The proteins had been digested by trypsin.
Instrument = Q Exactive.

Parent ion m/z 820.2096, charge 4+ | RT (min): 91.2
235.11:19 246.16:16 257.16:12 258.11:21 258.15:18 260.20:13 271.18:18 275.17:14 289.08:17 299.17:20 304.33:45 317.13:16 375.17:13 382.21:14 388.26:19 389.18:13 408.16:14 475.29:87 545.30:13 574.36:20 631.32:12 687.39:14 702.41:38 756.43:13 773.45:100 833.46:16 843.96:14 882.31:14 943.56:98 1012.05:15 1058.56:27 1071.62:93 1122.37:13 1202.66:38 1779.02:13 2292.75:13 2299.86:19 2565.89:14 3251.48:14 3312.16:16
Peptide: KNPYGAPQKPVNTVAVIGAGLMGAGIAQVSLQK
ID confidence: 90%
Runners-up: none found
Mods: none
Precursor error: +2.3 ppm
Explained intensity: 60%
Cleavages seen: 10 of 32
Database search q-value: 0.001
Observed mass: 3276.809 Da
Order not fixed by the main ion series: K1-A6, P7-L21, G23-A24, G25-I26, Q32-K33
Annotated peaks:
y2-H2O 257.16
y2-NH3 258.15
y2 275.17
internal AQV 299.17
internal MGAG 317.13
internal NPY 375.17
y3 388.26
y4 475.29
y5 574.36
b6 631.32
y6 702.41
y7-NH3 756.43
y7 773.45
y9 943.56
y11 1071.62
y12 1202.66